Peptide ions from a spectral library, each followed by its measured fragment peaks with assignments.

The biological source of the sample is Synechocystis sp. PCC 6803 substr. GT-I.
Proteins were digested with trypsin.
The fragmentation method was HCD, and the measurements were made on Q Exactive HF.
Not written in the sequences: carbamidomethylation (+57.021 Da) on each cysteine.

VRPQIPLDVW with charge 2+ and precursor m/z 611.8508
86.097 9.8 = imm L/I
89.060 1.4
102.055 1.4
120.081 7.5
132.081 1.2
133.086 1.2
136.076 2.4
146.060 3.5
159.092 13.5 = imm W
173.129 1.8
175.119 2.4
183.149 4.5 = int(IP-CO)
187.108 4.3 = int(DV-CO)
188.071 88.3
193.097 2.9
201.124 1.1
205.097 58.3 = y1
211.144 4.5 = int(IP)
215.103 2.1 = int(DV)
219.149 1.0
221.092 3.3
226.119 2.9 = int(PQ)
233.165 11.1
239.150 11.6 = b2-NH3
256.177 8.6 = b2
261.160 6.4
295.165 1.5
297.689 1.9 = b5++
304.195 1.3
305.169 1.4
318.181 4.7
326.171 42.5 = int(PLD)
339.203 3.7 = int(PQI)
346.216 5.5 = b6++
397.244 6.1
402.758 1.3 = b7++
425.239 9.4 = int(PLDV)
439.255 1.0 = int(IPLD)
453.254 2.3
460.272 3.4 = b8++
481.288 8.4 = b4
509.806 1.6 = b9++
566.377 23.0 = a5
577.345 1.6 = b5-NH3
594.372 47.8 = b5
602.846 1.3 = precursor-H2O++
629.330 7.4 = y5
664.367 3.5 = int(PQIPLD)
717.376 1.4
719.350 2.3
776.515 3.7 = a7
804.510 7.1 = b7
816.447 1.7
847.550 1.5
848.396 1.6
919.536 100.0 = b8
963.516 2.9
990.610 2.4 = a9
1018.605 29.8 = b9
Conf.: 99%

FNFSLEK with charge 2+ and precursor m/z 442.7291
72.082 13.9
74.061 11.0
84.081 3.0 = imm K-NH3
86.097 15.0 = imm L/I
120.081 100.0 = imm F
129.102 3.4 = y1-H2O
130.066 1.0
130.086 2.9 = y1-NH3
147.113 7.4 = y1
165.102 1.3
171.113 1.4
175.087 1.2
200.140 3.1
217.098 11.0 = int(FS-H2O)
234.124 3.2 = a2
235.108 1.0 = int(FS)
240.134 1.0
243.134 1.2 = int(LE)
245.092 6.8 = b2-NH3
258.145 5.1 = y2-H2O
262.119 14.2 = b2
276.156 6.5 = y2
312.192 1.0
330.181 1.6
331.141 1.6
352.170 1.1
389.241 6.8 = y3
476.273 9.3 = y4
542.284 1.0
545.306 1.3
613.323 1.3
623.341 12.4 = y5
658.387 3.0
720.357 6.2 = y6-NH3
737.382 8.4 = y6
Conf.: 99%

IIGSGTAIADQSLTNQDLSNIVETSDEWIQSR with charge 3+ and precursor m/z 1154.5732
262.151 17.9 = y2
315.166 7.0 = int(LSN)
358.135 4.0 = int(NQD)
390.209 33.9 = y3
398.203 3.7
459.184 6.1 = int(TNQD)
469.240 8.7
487.251 9.5
503.294 23.8 = y4
511.287 4.5 = b6-H2O
543.276 3.6
572.268 4.4
572.341 5.6 = a7
582.325 14.4 = b7-H2O
600.335 18.7 = b7
653.366 3.6
659.300 3.7
671.378 4.4
689.373 23.0 = y5
695.409 11.0 = b8-H2O
713.420 19.1 = b8
766.447 4.4 = b9-H2O
784.457 8.3 = b9
785.379 3.8
818.416 16.8 = y6
834.915 3.7
843.426 3.6
886.427 5.9
899.484 6.3 = b10
933.442 20.8 = y7
973.417 5.1
983.486 4.2
1009.530 4.4 = b11-H2O
1020.475 34.5 = y8
1027.542 6.2 = b11
1057.042 6.9
1086.520 6.0
1096.564 6.9 = b12-H2O
1114.575 6.8 = b12
1121.522 47.5 = y9
1150.224 4.4
1150.470 8.1
1150.721 9.7
1195.705 5.2
1209.651 5.7 = b13-H2O
1227.658 6.6 = b13
1232.556 12.1 = y10-H2O
1250.566 68.1 = y10
1310.696 3.7 = b14-H2O
1328.712 3.7 = b14
1329.616 3.7
1331.622 7.3 = y11-H2O
1349.634 100.0 = y11
1383.649 3.9
1400.666 10.1
1462.717 13.0 = y12
1507.849 11.0
1570.803 3.6 = b16
1576.760 12.0 = y13
1646.767 4.4 = y14-NH3
1663.793 19.1 = y14
1685.840 5.3 = b17
1776.878 3.6 = y15
1891.903 4.5 = y16
Conf.: 99%

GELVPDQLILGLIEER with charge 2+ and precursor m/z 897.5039
182.470 2.1
185.165 3.4
187.071 17.0 = b2
272.161 4.0 = a3
300.155 60.1 = b3
304.162 2.0 = y2
304.220 3.2
336.081 2.1
341.145 4.4 = int(PDQ)
371.229 7.4 = a4
388.327 2.1
399.224 7.2 = b4
454.230 9.4 = int(PDQL)
552.342 2.5
554.848 4.0
567.314 3.5 = int(PDQLI)
588.362 2.4
594.309 2.1
610.130 2.2
610.380 2.7
616.382 2.4
616.631 2.1
620.637 2.1
637.394 2.6
637.648 2.2
642.147 3.4
644.148 2.1
661.420 2.2
665.164 2.8
672.169 3.3
679.103 2.3
679.165 2.7
680.404 2.2
693.431 3.1
697.033 2.8
698.397 11.8 = y12++
699.936 2.5
700.187 2.0
701.432 3.5
716.395 16.6 = y6
761.073 2.6
785.783 2.1
790.892 2.1
829.476 17.4 = y7
850.523 2.2
850.781 2.7
854.532 3.0
871.548 5.8
871.794 8.1
872.042 11.0
875.796 2.2
876.292 3.2
876.798 3.9
877.050 2.3
890.050 6.4
892.563 9.7
892.803 10.3
893.051 17.1
893.809 10.6
942.560 14.7 = y8
1055.650 6.4 = y9
1183.703 7.1 = y10
1298.717 2.4
1395.785 100.0 = y12
Conf.: 99%

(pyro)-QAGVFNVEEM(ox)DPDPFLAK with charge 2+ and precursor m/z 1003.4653
147.113 14.2 = y1
186.124 4.1 = int(NV-CO)
211.145 6.2
214.119 6.5 = int(NV)
218.150 29.7 = y2
234.124 4.6 = int(FN-CO)
245.129 4.0 = int(PF)
262.119 22.1 = int(FN)
311.171 85.4 = a4
316.166 5.5
325.187 4.0
326.171 14.6
331.234 21.1 = y3
339.166 100.0 = b4
343.161 5.4 = int(NVE)
358.212 6.4 = int(PFL)
361.187 10.3 = int(VFN)
429.249 5.2 = int(PFLA)
439.255 4.6
445.209 4.7
458.240 10.0 = a5
485.150 4.0
486.235 35.0 = b5
503.145 4.6
517.277 4.0
555.257 7.8
570.293 5.5 = int(PDPFL)
575.355 93.1 = y5
588.299 9.7
600.278 19.5 = b6
601.274 4.5
669.272 7.5
671.351 4.1 = a7
676.279 4.2
699.346 62.3 = b7
740.309 6.0
787.435 64.2 = y7
811.365 4.5 = b8-NH3
874.461 4.1
902.462 16.3 = y8
906.467 8.8
924.374 4.2
971.019 10.7
985.498 5.4 = y9-CH4SO
994.077 4.2
994.598 5.9
995.083 6.5
1011.546 5.0
1039.507 5.4
1049.497 17.6 = y9
1114.538 9.4 = y10-CH4SO
1160.533 7.2 = y10-H2O
1178.540 21.8 = y10
1243.588 17.6 = y11-CH4SO
1289.559 10.5
1290.585 6.2
1307.584 49.3 = y11
1342.663 7.4
1406.653 14.9 = y12
1451.691 3.9
1456.686 6.0 = y13-CH4SO
1503.671 4.3 = y13-NH3
1520.689 14.3 = y13
1556.852 4.0
Conf.: 99%